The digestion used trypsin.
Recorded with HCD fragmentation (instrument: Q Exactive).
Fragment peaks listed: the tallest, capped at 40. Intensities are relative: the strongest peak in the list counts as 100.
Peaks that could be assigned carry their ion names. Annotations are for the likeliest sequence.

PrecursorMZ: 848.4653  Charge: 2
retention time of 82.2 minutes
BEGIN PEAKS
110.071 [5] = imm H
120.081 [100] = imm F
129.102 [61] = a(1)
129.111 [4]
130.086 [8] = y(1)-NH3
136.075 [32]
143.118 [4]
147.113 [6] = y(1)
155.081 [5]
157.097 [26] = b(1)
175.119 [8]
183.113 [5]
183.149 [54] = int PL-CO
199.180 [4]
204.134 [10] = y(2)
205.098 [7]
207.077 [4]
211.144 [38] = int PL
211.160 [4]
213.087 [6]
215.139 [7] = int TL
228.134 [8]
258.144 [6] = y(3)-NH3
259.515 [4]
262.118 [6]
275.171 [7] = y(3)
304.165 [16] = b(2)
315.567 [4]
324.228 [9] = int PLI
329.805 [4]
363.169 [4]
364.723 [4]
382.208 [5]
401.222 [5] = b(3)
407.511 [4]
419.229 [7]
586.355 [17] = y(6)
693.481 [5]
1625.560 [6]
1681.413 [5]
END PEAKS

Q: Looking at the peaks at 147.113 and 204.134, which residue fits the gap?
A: Between the peaks lies a gap of 57.021, matching glycine (G), for which the residue mass is 57.021.

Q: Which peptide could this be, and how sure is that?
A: [+43.0058]-LFPLIQAM[+15.9949]HPTLAGK 0.90